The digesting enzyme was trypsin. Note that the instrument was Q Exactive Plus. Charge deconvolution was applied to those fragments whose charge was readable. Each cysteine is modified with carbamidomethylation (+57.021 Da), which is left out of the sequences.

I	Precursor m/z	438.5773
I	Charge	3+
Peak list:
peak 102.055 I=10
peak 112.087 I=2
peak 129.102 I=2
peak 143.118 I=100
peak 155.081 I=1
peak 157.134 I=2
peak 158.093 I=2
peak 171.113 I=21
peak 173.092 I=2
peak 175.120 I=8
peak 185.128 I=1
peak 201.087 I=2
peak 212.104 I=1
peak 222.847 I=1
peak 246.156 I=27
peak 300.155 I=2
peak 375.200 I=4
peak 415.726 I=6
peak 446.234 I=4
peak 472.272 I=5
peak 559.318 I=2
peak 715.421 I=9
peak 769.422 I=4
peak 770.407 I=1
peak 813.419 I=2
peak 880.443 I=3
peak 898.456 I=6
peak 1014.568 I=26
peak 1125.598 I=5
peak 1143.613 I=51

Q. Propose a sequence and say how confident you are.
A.
1. GLEALDRLAEAR: confident

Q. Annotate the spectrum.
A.
| m/z | ion |
|---|---|
| 102.055 | immonium E |
| 112.087 | immonium R-NH3 |
| 143.118 | a2 |
| 157.134 | internal AL-CO |
| 158.093 | y1-NH3 |
| 171.113 | b2 |
| 173.092 | internal EA-CO |
| 175.120 | y1 |
| 185.128 | internal AL |
| 201.087 | internal EA |
| 246.156 | y2 |
| 300.155 | b3 |
| 375.200 | y3 |
| 415.726 | y7++ |
| 446.234 | y4 |
| 472.272 | y8++ |
| 559.318 | y5 |
| 715.421 | y6 |
| 813.419 | y7-NH3 |
| 1014.568 | y9 |
| 1125.598 | y10-H2O |
| 1143.613 | y10 |

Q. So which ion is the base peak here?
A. The m/z 143.118 peak is a2, meaning the first 2 residues (GL), charge 1+, minus CO.

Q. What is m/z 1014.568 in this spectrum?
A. m/z 1014.568: y9, the last 9 residues (ALDRLAEAR), charge 1+.

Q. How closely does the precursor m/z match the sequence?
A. The theoretical value, m/z 438.5772, yields a relative error of +0.1 ppm.

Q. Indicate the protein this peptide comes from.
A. Uncharacterized protein (NVIE_016590, A0A060HRZ0), residues 94 to 105.